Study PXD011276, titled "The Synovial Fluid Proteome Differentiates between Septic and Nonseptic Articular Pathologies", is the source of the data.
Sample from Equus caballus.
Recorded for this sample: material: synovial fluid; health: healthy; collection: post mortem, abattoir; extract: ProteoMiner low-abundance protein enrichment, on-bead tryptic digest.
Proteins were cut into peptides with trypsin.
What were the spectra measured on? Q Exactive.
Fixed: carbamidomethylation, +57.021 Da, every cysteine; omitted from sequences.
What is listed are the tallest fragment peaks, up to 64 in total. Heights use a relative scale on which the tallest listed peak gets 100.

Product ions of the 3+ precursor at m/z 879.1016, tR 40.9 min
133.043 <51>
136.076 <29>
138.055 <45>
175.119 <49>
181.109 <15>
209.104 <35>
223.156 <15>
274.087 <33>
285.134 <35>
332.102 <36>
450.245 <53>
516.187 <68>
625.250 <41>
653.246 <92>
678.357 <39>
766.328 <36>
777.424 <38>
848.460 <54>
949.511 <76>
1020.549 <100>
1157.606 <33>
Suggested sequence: [Acetyl]-ACGNAHIGKPAPDFHATAVVEGAFR
Match probability: 99%
Other possibilities: -
Modified residues: acetylation on the N-terminus; Formula: C116H175N35O34S; Mass error: +2.6 ppm; Bonds covered: 12 of 24; Source protein: Peroxiredoxin-2 (PRDX2, F7BFT1); Protein positions: 2-26; Organism: Equus caballus; Stretches of unproven order: A1-C2, G3-A5, G8-F14, V20-E21, G22-F24
Peak identities:
133.043 <51> <imm(C(cam))>
136.076 <29> <?>
138.055 <45> <?>
175.119 <49> <y1>
181.109 <15> <internal AH-CO>
209.104 <35> <internal AH>
223.156 <15> <?>
274.087 <33> <b2>
285.134 <35> <internal FH>
332.102 <36> <internal CGN>
450.245 <53> <y4>
516.187 <68> <b5>
625.250 <41> <a6>
653.246 <92> <b6>
678.357 <39> <y6>
766.328 <36> <b7>
777.424 <38> <y7>
848.460 <54> <y8>
949.511 <76> <y9>
1020.549 <100> <y10>
1157.606 <33> <y11>